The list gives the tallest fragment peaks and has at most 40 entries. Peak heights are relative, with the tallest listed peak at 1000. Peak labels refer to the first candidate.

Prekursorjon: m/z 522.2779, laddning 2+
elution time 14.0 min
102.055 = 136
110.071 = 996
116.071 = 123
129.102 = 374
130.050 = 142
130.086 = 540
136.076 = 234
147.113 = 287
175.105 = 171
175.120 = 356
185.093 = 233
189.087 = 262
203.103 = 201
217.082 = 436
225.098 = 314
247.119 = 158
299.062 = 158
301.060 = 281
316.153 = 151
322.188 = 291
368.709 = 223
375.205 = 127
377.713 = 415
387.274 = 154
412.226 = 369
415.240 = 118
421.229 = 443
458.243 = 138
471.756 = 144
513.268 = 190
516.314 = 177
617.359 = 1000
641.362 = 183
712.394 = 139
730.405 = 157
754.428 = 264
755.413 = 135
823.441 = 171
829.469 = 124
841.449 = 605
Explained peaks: 617.359: y5, 110.071: H immonium, 841.449: y7, 421.229: y7^2+, 377.713: y6^2+, 412.226: y7-H2O^2+, 175.120: y1, 225.098: SH internal, 754.428: y6, 189.087: TS internal, 185.093: b2-H2O, 368.709: y6-H2O^2+, 203.103: b2, 513.268: precursor-H2O^2+, 516.314: y4, 175.105: a2, 823.441: y7-H2O, 387.274: y3, 471.756: y8^2+, 102.055: E immonium
Putative peptide: TTSHTELVR
Probability: 0.99
Chemical formula: C43H74N14O16
Error: +0.5 ppm
Explained intensity: 61%
Backbone bonds with an ion: 7 of 8
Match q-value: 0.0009
Source protein: Seizure 6-like protein (SEZ6L, Q9BYH1)
Observed mass: 1042.541 Da
Order taken from the database: L7-V8

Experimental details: This sample is of Homo sapiens origin. The sample was digested using trypsin. How were the ions fragmented? By HCD.